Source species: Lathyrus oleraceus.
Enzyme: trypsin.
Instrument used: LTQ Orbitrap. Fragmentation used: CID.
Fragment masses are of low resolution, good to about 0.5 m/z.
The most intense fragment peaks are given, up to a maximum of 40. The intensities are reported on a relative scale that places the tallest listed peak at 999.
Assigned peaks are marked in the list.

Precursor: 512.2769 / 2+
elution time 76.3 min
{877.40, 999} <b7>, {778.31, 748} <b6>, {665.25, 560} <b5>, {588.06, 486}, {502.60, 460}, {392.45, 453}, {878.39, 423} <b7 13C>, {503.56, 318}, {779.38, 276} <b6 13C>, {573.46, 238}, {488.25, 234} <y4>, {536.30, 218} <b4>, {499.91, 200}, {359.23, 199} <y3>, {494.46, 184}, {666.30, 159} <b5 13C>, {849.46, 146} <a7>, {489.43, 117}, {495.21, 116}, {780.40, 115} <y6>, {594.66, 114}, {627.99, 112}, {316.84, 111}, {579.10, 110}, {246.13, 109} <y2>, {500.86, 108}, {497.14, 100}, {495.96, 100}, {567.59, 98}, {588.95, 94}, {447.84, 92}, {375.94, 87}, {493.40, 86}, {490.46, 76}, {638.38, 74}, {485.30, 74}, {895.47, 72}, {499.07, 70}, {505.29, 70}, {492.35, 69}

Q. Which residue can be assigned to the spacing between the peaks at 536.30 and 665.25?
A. The gap equals 128.95 and corresponds to glutamate (E), which has a residue mass of 129.04.

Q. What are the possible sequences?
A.
1. SRYEEIVK (prob. 98%)

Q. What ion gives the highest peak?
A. Ion b7 is the peak at m/z 877.40: the first 7 residues (SRYEEIV), charge 1+.